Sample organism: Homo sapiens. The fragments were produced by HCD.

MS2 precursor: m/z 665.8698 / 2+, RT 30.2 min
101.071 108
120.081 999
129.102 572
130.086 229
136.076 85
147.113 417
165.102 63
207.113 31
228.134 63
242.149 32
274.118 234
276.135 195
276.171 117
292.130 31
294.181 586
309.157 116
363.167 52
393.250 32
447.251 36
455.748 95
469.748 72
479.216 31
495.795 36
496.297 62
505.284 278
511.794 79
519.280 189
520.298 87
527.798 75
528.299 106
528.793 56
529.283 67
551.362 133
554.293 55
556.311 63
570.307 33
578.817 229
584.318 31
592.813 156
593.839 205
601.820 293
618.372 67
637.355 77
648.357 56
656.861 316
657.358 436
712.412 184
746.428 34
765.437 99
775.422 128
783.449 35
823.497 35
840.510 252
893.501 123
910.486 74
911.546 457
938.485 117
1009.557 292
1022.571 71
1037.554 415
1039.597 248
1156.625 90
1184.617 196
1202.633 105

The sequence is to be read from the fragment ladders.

At charge 2+, a precursor m/z of 665.8698 gives a neutral mass of 1329.725 Da.

y series | from C-terminus | start H2O + H+ (19.018):
y1 147.113: +128.095 = K
y2 294.181: +147.068 = F
y3 393.250: +99.069 = V
y4 556.311: +163.061 = Y
y5 712.412: +156.101 = R
y6 840.510: +128.098 = K
y7 911.546: +71.036 = A
y8 1039.597: +128.051 = Q
What is left from the last y ion to MH+: 291.14 = a gap consistent with Q + Y

b ions read from the N-terminal end; the starting point is a proton (1.007):
b? 292.130: +291.123 = a gap consistent with Q + Y
b? 775.422: +483.292 = an unread stretch
b? 938.485: +163.063 = Y
b? 1037.554: +99.069 = V
b? 1184.617: +147.063 = F
Remaining mass between the last b ion and MH+ - H2O: 128.10 = K

These singly charged ions give only part of the sequence: <gap 291.123>QAKRYVFK.

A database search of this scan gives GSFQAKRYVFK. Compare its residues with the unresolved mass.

- GSF: calculated 291.122, observed 291.123
Calculated mass 1329.719 Da; observed 1329.725 Da.

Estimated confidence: secure, 99%
Assignments:
Q immonium: 101.071
F immonium: 120.081
y1-H2O: 129.102
y1-NH3: 130.086
Y immonium: 136.076
y1: 147.113
b3-H2O: 274.118
int FQ: 276.135
y2-H2O: 276.171
b3: 292.130
y2: 294.181
int SFQ: 363.167
y3: 393.250
b8^2: 469.748
y8-NH3^2: 511.794
b9^2: 519.280
y4: 556.311
b10^2: 592.813
y9^2: 593.839
y10^2: 637.355
precursor-H2O^2: 656.861
precursor-NH3^2: 657.358
y5: 712.412
b7: 775.422
y6: 840.510
a8: 910.486
y7: 911.546
b8: 938.485
a9: 1009.557
y8-NH3: 1022.571
b9: 1037.554
y8: 1039.597
a10: 1156.625
b10: 1184.617